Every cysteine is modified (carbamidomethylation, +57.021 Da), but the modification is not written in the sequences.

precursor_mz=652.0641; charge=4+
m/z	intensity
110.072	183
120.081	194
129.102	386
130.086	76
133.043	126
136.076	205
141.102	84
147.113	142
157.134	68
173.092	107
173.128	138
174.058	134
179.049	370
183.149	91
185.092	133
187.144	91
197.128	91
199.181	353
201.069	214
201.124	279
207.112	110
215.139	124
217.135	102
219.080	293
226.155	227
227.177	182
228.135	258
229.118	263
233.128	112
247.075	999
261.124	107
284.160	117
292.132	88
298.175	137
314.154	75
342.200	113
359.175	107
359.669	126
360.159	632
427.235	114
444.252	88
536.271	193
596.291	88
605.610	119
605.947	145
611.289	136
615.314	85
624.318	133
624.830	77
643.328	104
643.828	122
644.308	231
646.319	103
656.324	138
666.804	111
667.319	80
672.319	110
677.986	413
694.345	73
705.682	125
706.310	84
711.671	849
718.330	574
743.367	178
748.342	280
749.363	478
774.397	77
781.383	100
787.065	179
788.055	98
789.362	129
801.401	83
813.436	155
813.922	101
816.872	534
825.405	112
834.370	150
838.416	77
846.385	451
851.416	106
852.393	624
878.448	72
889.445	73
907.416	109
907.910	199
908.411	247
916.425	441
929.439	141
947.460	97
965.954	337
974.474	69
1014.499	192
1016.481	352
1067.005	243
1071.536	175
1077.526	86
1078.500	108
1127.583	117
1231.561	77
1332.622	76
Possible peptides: {"MDLLTTVQAHYTCPKGAPAQSCR": 0.99}
Elemental formula: C109H177N33O35S3 | Cleavages seen: 17 of 22 | Measured neutral mass: 2604.227 Da
What each peak is:
* 110.072 = immonium H
* 133.043 = immonium C(cam)
* 136.076 = immonium Y
* 173.128 = TV-CO internal
* 187.144 = LT-CO internal
* 197.128 = LT-H2O internal
* 199.181 = LL-CO internal
* 201.124 = TV internal
* 215.139 = LT internal
* 219.080 = a2
* 226.155 = PK internal
* 227.177 = LL internal
* 228.135 = VQ internal
* 229.118 = DL internal
* 247.075 = b2
* 342.200 = DLL internal
* 359.669 = y6++
* 360.159 = b3
* 536.271 = y10++
* 611.289 = y16+++
* 644.308 = y17+++
* 666.804 = y12++
* 677.986 = y18+++
* 711.671 = y19+++
* 718.330 = y6
* 748.342 = y13++
* 749.363 = y20+++
* 774.397 = b7
* 787.065 = y21+++
* 789.362 = y7
* 816.872 = y14++
* 825.405 = y22+++
* 846.385 = y8
* 852.393 = y15++
* 907.416 = y16-H2O++
* 907.910 = y16-NH3++
* 908.411 = y16-NH3++ isotope
* 916.425 = y16++
* 965.954 = y17++
* 974.474 = y9
* 1016.481 = y18++
* 1067.005 = y19++
* 1071.536 = y10
* 1231.561 = y11
* 1332.622 = y12

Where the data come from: The sample: run type: standard. Peptide fragmentation: HCD. These are synthetic peptides, not a digest.